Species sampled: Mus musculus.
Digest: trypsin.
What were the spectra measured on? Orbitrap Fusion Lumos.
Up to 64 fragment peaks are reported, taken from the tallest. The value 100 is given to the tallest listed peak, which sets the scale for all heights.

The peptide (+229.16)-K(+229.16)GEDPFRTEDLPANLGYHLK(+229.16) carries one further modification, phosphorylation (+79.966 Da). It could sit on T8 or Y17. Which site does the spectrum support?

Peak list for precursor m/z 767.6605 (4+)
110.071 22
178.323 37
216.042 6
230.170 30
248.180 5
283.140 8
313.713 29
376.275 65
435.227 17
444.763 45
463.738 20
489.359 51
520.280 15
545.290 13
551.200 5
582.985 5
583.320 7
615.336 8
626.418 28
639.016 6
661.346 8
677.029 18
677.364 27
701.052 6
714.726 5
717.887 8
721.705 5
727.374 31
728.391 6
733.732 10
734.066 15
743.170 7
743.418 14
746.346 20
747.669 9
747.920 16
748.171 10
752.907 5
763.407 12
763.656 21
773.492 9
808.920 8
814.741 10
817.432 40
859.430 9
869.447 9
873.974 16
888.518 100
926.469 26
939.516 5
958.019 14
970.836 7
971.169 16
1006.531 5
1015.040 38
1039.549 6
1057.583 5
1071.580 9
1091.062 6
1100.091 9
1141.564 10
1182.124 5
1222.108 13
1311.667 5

The peptide is (+229.16)-K(+229.16)GEDPFRTEDLPANLGY(+79.97)HLK(+229.16), with the modification on Y17. b10(2+) at 817.432, y5 at 926.469 and b14(2+) at 1015.040: consistent with Y17, not with T8.

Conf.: 99%
Peak annotations: 888.518: b4 | 376.275: y1 | 489.359: y2 | 444.763: b4(2+) | 817.432: b10(2+) | 1015.040: b14(2+) | 727.374: y16(3+) | 230.170: tag ion | 313.713: y3(2+) | 626.418: y3 | 677.364: b14(3+) M+1 | 926.469: y5 | 110.071: Imm-H | 763.656: prec-NH3(4+) M+1 | 746.346: int PFRTED | 463.738: y5(2+) | 677.029: b14(3+) | 435.227: y4(2+) | 873.974: b11(2+) | 520.280: y6(2+) | 734.066: b16(3+) M+1 | 743.418: prec-H3PO4(4+) M+1 | 958.019: b13(2+) | 545.290: b10(3+) | 763.407: prec-NH3(4+) | 733.732: b16(3+) | 814.741: b17(3+) | 869.447: y4 | 773.492: b3 | 1071.580: b15(2+) | 1100.091: b16(2+) | 661.346: y9(2+) | 615.336: b12(3+) | 808.920: b10-NH3(2+) | 283.140: int PAN | 717.887: y10(2+) | 743.170: prec-H3PO4(4+) | 583.320: b11(3+) M+1 | 639.016: b13(3+) | 216.042: Imm-Y(ph) | 1039.549: y6 | 714.726: b15(3+) | 1006.531: b14-NH3(2+) | 551.200: int LGY(+79.97)H | 582.985: b11(3+)